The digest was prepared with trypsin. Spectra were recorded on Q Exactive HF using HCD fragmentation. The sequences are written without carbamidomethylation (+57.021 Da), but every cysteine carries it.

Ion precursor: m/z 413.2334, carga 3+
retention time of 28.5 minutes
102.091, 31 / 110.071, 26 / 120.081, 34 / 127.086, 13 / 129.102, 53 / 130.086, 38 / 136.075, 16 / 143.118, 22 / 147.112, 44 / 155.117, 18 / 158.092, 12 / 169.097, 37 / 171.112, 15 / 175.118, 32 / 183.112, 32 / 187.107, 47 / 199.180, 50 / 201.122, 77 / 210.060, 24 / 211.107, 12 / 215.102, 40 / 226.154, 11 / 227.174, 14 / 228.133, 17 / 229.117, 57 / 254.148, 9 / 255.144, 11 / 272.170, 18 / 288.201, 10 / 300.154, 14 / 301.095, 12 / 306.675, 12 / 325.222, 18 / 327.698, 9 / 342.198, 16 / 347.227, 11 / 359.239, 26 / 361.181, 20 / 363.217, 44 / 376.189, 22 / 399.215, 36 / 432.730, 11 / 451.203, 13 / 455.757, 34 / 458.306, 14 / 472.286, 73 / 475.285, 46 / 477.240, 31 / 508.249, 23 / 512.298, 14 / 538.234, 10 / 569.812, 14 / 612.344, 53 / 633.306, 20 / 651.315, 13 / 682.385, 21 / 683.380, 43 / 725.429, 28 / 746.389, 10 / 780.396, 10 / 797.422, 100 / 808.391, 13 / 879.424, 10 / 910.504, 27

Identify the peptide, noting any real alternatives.
VDLINAHGASIK
Reliability: 0.99

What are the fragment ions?
110.071 = Imm-H, 129.102 = y_1-H2O, 130.086 = y_1-NH3, 147.112 = y_1, 187.107 = a_2, 199.180 = int LI-CO, 201.122 = y_4-NH3(2+), 215.102 = b_2, 227.174 = int LI, 228.133 = int IN, 229.117 = int DL, 306.675 = y_6(2+), 342.198 = int DLI, 347.227 = y_3, 399.215 = y_8(2+), 455.757 = y_9(2+), 475.285 = y_5, 512.298 = y_10(2+), 569.812 = y_11(2+), 612.344 = y_6, 683.380 = y_7, 780.396 = y_8-NH3, 797.422 = y_8, 910.504 = y_9

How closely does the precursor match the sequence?
The theoretical m/z is 413.2348, which gives an error of -3.4 ppm.

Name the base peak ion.
m/z 797.422 = y_8; the last 8 residues (NAHGASIK), charge 1+.